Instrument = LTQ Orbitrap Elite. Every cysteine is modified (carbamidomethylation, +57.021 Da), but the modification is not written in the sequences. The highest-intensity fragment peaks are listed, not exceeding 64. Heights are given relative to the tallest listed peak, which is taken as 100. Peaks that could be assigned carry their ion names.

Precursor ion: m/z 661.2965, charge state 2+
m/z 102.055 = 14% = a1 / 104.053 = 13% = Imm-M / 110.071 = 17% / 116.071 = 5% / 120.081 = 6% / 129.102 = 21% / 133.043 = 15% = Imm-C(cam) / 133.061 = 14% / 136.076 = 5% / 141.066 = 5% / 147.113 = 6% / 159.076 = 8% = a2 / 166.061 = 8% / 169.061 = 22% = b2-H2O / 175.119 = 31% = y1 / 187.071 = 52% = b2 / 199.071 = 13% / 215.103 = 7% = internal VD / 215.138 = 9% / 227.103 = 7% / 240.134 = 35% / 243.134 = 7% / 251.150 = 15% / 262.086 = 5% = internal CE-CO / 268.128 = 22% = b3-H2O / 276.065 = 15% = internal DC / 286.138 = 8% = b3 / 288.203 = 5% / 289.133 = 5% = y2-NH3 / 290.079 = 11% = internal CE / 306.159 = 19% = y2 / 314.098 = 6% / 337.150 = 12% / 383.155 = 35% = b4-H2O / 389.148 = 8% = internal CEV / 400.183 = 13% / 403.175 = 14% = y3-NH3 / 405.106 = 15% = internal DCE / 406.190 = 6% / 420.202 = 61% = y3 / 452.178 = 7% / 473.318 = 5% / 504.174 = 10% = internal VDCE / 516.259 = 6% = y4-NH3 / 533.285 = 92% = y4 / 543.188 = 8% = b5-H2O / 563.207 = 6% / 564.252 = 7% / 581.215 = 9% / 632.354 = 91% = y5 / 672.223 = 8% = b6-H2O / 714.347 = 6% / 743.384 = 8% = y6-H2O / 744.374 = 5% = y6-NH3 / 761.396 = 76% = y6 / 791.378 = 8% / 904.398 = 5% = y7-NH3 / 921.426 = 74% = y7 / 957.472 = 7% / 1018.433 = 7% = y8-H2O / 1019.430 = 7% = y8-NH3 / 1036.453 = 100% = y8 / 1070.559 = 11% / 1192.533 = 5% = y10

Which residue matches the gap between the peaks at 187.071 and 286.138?
The match is valine (V): gap 99.067, residue mass 99.068.

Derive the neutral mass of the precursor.
1320.578 Da, the result of (m/z minus 1.00728) times 2.

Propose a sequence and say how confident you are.
EGVDCEVINMR
Certainty: 99%
Runners-up: -

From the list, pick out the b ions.
b2 and b3.